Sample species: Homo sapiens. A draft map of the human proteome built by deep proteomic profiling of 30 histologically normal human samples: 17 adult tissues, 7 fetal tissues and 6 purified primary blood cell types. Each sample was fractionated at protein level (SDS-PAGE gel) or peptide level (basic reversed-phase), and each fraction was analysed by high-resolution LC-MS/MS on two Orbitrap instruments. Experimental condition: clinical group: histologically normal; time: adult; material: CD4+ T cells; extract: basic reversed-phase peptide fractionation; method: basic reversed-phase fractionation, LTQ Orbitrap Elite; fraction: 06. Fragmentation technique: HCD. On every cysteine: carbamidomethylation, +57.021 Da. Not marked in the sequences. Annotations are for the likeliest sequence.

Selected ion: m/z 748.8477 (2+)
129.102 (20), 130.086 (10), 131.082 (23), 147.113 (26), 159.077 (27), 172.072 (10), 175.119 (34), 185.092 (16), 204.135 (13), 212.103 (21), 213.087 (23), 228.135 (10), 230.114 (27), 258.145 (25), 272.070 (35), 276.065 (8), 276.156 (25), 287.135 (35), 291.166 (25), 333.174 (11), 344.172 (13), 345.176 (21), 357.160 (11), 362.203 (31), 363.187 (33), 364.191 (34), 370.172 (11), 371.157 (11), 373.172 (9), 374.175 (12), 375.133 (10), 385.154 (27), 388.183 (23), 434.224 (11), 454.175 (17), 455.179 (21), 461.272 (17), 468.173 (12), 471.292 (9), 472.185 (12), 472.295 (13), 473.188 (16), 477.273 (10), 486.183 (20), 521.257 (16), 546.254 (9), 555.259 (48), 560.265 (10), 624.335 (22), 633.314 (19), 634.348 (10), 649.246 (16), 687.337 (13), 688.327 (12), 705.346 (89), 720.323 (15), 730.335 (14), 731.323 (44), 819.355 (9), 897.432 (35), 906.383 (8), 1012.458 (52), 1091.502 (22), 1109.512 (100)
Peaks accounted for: 147.113 is y1, 204.135 is y2, 291.166 is y3, 362.203 is y4, 461.272 is y5, 624.335 is y6, 897.432 is y9, 1012.458 is y10, 1109.512 is y11, 555.259 is y11 2+, 159.077 is b2, 287.135 is b3, 388.183 is b4, 129.102 is y1-H2O, 130.086 is y1-NH3, 345.176 is y4-NH3, 1091.502 is y11-H2O, 546.254 is y11-H2O 2+, 370.172 is b4-H2O, 371.157 is b4-NH3, 131.082 is a2, 185.092 is internal PN[Deamidated]-CO, 212.103 is internal QT-H2O, 213.087 is internal PN[Deamidated], 230.114 is internal QT, 258.145 is internal VAS, 486.183 is internal PN[Deamidated]GTD, 649.246 is internal PN[Deamidated]GTDY
Best match: SAQTPN[Deamidated]GTDYVASGK
Confidence: confident
Also possible: none
Modified residues: deamidation on N6
Mass error: +1.2 ppm
Protein match: Protein PRRC2C (PRRC2C, Q9Y520)
Residues: 1962-1976
Order taken from the database: S1-A2, G7-D9